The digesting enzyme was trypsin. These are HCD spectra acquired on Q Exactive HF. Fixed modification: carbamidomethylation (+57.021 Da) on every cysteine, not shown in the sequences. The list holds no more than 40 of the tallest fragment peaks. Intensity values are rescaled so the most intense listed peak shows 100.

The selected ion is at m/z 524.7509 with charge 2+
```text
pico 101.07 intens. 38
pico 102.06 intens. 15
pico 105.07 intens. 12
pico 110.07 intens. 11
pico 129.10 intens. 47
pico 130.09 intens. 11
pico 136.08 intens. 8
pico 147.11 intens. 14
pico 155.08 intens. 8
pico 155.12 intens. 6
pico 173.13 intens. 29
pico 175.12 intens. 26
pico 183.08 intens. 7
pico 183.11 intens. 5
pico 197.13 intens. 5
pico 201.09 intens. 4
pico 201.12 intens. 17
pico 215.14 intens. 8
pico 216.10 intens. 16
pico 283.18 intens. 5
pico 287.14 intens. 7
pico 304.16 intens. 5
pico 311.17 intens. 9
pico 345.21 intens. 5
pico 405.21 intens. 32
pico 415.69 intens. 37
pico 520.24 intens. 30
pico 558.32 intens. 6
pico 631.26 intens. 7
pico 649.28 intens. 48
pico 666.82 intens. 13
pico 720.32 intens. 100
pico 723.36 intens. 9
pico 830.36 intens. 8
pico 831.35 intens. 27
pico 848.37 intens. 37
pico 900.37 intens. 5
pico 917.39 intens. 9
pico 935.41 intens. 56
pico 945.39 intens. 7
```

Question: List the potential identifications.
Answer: LSQAEDTER
Match probability: 0.99

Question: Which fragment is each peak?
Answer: y6 (720.32) | y8 (935.41) | y5 (649.28) | immonium Q (101.07) | y7 (848.37) | y7-H2O++ (415.69) | y3 (405.21) | y4 (520.24) | a2 (173.13) | y7-NH3 (831.35) | y1 (175.12) | b2 (201.12) | internal SQ (216.10) | immonium E (102.06) | y8-H2O (917.39) | b3-H2O (311.17) | y7-H2O (830.36) | internal AE-H2O (183.08) | y2-NH3 (287.14) | y2 (304.16) | b2-H2O (183.11) | internal AE (201.09)

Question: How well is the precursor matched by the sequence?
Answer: From the calculated m/z, 524.7489, an error of +3.8 ppm follows.